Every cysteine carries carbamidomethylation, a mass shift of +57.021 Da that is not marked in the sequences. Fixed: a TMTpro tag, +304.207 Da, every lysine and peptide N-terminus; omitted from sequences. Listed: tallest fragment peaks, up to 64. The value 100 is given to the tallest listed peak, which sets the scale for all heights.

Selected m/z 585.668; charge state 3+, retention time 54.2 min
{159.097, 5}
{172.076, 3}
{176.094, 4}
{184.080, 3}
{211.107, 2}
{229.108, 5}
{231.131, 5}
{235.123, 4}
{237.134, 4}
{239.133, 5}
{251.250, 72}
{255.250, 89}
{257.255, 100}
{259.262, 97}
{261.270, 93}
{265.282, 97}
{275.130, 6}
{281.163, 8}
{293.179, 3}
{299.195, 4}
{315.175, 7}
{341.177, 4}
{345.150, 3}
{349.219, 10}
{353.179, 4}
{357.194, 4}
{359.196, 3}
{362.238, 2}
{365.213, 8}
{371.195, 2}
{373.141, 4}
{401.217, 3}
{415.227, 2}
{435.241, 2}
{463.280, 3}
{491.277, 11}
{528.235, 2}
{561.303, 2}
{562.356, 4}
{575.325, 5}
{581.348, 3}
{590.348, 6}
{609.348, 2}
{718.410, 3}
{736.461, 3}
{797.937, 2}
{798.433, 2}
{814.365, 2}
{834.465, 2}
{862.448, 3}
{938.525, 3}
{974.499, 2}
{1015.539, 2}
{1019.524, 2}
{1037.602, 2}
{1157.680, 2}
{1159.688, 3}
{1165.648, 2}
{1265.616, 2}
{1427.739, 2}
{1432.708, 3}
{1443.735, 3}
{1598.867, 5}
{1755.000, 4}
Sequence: GEVQVSDKER (probable)
Formula: C62[13C]14H129N17[15N]4O25
Monoisotopic mass: 1753.9820 Da
Share of listed intensity explained: 6%
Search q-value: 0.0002
Fragment annotation:
b1 362.238
a2 463.280
b2 491.277
a3 562.356
b3 590.348
b4 718.410
y3 736.461
y4-NH3 834.465
y5 938.525
b7 1019.524
y6 1037.602
y7 1165.648
prec 1755.000

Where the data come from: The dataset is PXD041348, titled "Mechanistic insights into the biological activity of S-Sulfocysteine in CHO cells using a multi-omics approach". The sample originates from Cricetulus griseus. Recorded for this sample: run type: fraction series; strain: CHO-K1 GS; material: cells; extract: tryptic peptides, high pH reversed-phase fraction; fraction: fraction 2. Digested with trypsin. Spectrometer: timsTOF Pro.